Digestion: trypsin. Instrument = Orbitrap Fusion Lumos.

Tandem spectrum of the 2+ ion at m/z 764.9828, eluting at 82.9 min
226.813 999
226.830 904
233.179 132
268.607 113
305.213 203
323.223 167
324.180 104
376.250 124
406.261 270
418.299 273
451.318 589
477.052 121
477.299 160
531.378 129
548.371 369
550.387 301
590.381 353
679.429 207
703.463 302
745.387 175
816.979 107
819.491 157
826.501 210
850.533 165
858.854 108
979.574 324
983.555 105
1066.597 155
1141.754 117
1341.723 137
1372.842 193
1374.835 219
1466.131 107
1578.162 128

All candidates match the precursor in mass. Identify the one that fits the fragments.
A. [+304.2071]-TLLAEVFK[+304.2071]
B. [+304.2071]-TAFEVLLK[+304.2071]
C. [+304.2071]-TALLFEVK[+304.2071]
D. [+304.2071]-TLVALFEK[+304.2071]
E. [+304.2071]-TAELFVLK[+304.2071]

The answer is C.

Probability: 0.99
Assignments:
305.21: cleaved tag
406.26: b1
451.32: y1
477.30: b2
550.39: y2
590.38: b3
679.43: y3
703.46: b4
826.50: y4
850.53: b5
979.57: b6